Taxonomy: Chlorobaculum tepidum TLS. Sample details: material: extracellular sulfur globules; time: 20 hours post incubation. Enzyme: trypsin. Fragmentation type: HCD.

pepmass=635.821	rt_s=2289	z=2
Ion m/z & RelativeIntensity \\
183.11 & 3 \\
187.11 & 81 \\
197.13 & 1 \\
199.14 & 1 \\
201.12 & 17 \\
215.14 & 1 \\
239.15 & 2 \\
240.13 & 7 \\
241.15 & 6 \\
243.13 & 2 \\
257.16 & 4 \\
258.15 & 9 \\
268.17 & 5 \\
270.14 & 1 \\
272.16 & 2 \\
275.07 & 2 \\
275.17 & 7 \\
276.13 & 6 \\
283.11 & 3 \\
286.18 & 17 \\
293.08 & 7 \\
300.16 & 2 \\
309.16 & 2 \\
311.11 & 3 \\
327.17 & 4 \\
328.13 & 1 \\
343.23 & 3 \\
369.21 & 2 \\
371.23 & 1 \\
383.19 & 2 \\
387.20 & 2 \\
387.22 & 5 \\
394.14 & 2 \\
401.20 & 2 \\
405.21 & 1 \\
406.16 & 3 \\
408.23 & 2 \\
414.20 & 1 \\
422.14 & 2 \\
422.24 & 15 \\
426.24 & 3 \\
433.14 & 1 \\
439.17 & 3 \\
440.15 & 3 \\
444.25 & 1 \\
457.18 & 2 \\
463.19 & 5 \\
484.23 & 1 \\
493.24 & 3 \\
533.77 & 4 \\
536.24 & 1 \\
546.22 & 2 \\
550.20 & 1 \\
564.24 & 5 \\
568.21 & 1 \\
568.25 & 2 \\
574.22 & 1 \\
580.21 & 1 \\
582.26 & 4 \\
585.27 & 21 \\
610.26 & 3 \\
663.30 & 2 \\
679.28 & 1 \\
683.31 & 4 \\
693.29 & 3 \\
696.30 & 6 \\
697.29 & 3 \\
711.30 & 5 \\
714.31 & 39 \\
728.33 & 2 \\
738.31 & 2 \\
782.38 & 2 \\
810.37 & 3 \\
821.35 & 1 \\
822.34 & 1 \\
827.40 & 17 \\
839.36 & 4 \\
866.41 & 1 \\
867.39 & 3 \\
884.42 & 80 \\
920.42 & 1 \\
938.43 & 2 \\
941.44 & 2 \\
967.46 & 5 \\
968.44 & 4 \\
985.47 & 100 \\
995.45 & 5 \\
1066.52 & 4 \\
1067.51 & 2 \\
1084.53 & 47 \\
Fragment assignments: {"275.17": "y2 +QK", "422.24": "y3 +F", "585.27": "y4 +M[Dioxidation]", "714.31": "y5 +E", "827.40": "y6 +I", "414.20": "y6++", "884.42": "y7 +G", "985.47": "y8 +T", "493.24": "y8++", "1084.53": "y9 +V", "187.11": "b2 +SV", "286.18": "b3 +V", "387.22": "b4 +T", "444.25": "b5 +G", "257.16": "y2-H2O", "258.15": "y2-NH3", "405.21": "y3-NH3", "568.25": "y4-NH3", "696.30": "y5-H2O", "697.29": "y5-NH3", "810.37": "y6-NH3", "866.41": "y7-H2O", "867.39": "y7-NH3", "967.46": "y8-H2O", "968.44": "y8-NH3", "484.23": "y8-H2O++", "1066.52": "y9-H2O", "1067.51": "y9-NH3", "533.77": "y9-H2O++", "268.17": "b3-H2O", "369.21": "b4-H2O", "426.24": "b5-H2O", "183.11": "internal-VT-H2O", "199.14": "internal-VV", "201.12": "internal-VT", "215.14": "internal-IE-CO", "243.13": "internal-IE", "272.16": "internal-TGI", "275.07": "internal-EM[Dioxidation]-H2O", "276.13": "internal-FQ", "283.11": "internal-M[Dioxidation]F-CO", "293.08": "internal-EM[Dioxidation]", "300.16": "internal-GIE", "311.11": "internal-M[Dioxidation]F", "371.23": "internal-VTGI", "401.20": "internal-TGIE", "406.16": "internal-IEM[Dioxidation]", "422.14": "internal-EM[Dioxidation]F-H2O", "439.17": "internal-M[Dioxidation]FQ", "440.15": "internal-EM[Dioxidation]F", "463.19": "internal-GIEM[Dioxidation]", "568.21": "internal-EM[Dioxidation]FQ"}
Proposed peptide: SVVTGIEM[Dioxidation]FQK, probability 0.90
Calculated monoisotopic mass: 1269.6275 Da; Bonds covered: 8 of 10; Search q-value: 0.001; Protein match: Elongation factor Tu (tuf, Q8KAH0); Location: 253-263; Protein's organism: Chlorobaculum tepidum; Precursor neutral mass: 1269.627 Da